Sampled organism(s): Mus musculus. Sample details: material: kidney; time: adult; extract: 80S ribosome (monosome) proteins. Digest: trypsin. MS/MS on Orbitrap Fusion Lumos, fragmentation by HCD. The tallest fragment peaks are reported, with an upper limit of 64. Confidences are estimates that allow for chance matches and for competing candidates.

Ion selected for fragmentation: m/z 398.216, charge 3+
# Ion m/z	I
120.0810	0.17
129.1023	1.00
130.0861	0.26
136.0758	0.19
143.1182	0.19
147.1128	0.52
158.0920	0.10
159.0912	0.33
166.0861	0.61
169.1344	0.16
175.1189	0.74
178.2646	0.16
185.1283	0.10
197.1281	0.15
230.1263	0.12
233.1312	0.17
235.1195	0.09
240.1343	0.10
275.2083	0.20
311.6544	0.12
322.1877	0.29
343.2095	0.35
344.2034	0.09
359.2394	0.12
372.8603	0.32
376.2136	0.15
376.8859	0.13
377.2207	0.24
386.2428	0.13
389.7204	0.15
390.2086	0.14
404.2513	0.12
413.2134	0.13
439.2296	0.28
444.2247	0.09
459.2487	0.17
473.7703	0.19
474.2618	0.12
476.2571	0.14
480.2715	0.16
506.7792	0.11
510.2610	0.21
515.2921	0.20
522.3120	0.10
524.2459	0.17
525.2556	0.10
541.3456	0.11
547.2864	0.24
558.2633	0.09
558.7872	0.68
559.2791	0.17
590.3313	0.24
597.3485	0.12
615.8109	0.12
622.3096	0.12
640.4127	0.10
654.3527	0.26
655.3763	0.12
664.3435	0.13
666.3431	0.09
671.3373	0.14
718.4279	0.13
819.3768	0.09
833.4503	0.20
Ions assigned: 147.11 is y1 +K; 275.21 is y2 +K; 404.25 is y3 +E; 590.33 is y4 +W; 718.43 is y5 +K; 833.45 is y6 +D; 473.77 is y7(2+) +L; 547.29 is y8(2+) +M[+15.9949]; 129.10 is y1-H2O; 130.09 is y1-NH3; 386.24 is y3-H2O; 515.29 is y8-CH4SO(2+); 376.89 is precursor-CH4SO(3+); 159.09 is imm W
Proposed sequence: VM[+15.9949]LDKWEKK (99%)
Mods: oxidation on M2 | Elemental formula: C54H89N13O15S | Monoisotopic mass: 1191.6322 Da | Source protein: Cytochrome P450 4B1 (Cyp4b1, Q64462) | Protein positions: 163-171 | Species: Mus musculus | Observed mass: 1191.626 Da | Stretches of unproven order: none